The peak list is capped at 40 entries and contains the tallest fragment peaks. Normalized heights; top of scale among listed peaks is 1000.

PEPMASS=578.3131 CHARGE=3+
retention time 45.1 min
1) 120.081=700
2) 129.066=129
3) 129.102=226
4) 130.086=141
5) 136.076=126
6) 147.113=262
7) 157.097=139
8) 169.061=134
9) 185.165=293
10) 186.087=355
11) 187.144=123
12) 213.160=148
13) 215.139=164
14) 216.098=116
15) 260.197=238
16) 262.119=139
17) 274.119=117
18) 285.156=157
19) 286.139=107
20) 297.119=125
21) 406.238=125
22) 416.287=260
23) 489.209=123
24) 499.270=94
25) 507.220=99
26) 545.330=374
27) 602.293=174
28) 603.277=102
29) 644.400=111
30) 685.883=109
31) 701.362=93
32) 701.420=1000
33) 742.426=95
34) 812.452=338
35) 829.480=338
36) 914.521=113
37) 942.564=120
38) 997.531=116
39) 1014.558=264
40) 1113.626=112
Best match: GSFNTIVGQQGVEGVIK
Probability: 99%
Chemical formula: C76H125N21O25
Monoisotopic mass: 1731.9155 Da
Mass error: +1.1 ppm
Matched intensity: 88%
Protein match: ABC transporter substrate-binding protein (ttg2D, Q0K680)
Species: Cupriavidus necator
Precursor neutral mass: 1731.917 Da
Order not fixed by the main ion series: G1-T5, G8-Q9, G14-V15
Fragment matches:
147.113 → y1
260.197 → y2
416.287 → y4
545.330 → y5
644.400 → y6
701.420 → y7
829.480 → y8
1014.558 → y10
1113.626 → y11
507.220 → b5
129.102 → y1-H2O
130.086 → y1-NH3
812.452 → y8-NH3
406.238 → y8-H2O++
997.531 → y10-NH3
499.270 → y10-NH3++
274.119 → b3-H2O
489.209 → b5-H2O
602.293 → b6-H2O
603.277 → b6-NH3
701.362 → b7-H2O
157.097 → internal VG
185.165 → internal IV-CO
186.087 → internal GQ
187.144 → internal TI-CO
213.160 → internal IV
215.139 → internal TI
216.098 → internal NT
262.119 → internal FN
285.156 → internal VGQ
286.139 → internal GVE
120.081 → imm. F

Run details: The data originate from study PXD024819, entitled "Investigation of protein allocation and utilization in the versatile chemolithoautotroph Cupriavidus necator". Source organism: Cupriavidus necator H16. Sample conditions: strain: H16 (DSM 428); genome: GCA_000009285.2; material: whole cells; setting: chemostat steady state; medium: minimal medium, ammonium limitation (fructose carbon source); dilution rate: 0.20 per hour. Cleavage enzyme: trypsin. Instrument = Q Exactive HF; fragmentation = HCD.